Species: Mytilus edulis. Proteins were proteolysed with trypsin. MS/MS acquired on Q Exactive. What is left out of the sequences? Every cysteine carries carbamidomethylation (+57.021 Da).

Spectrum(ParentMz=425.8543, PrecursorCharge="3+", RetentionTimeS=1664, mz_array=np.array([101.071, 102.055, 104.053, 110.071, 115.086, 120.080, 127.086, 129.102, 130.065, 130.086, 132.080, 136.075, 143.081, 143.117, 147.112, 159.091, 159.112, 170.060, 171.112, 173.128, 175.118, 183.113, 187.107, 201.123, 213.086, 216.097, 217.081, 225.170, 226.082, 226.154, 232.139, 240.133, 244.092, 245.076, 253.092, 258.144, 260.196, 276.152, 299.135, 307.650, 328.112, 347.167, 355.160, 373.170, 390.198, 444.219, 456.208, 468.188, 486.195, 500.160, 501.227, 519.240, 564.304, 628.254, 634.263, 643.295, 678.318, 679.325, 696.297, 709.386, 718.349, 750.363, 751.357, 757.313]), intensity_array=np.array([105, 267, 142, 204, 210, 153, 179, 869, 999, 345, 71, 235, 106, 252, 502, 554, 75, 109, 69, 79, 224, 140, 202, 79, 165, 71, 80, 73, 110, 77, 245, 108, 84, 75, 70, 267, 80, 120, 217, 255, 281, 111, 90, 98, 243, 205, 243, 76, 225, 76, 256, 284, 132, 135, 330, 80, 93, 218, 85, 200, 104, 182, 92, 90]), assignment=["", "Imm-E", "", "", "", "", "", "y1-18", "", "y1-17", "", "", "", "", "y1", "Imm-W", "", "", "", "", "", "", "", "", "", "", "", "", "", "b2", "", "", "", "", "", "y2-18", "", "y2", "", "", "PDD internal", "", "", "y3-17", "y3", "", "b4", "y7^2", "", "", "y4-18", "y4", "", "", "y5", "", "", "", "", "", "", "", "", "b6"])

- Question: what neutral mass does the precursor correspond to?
  Multiplying (m/z − 1.00728) by 3 gives a neutral mass of 1274.541 Da.

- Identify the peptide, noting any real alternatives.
  KPDDWDENEK (firm, 99%)

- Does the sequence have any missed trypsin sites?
  None present.

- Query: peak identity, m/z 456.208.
  That peak, m/z 456.208, is b4: the first 4 residues (KPDD), charge 1+.

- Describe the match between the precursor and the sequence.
  That is an error of -0.3 ppm, since the calculated m/z is 425.8544.

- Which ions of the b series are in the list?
  b2, b4 and b6.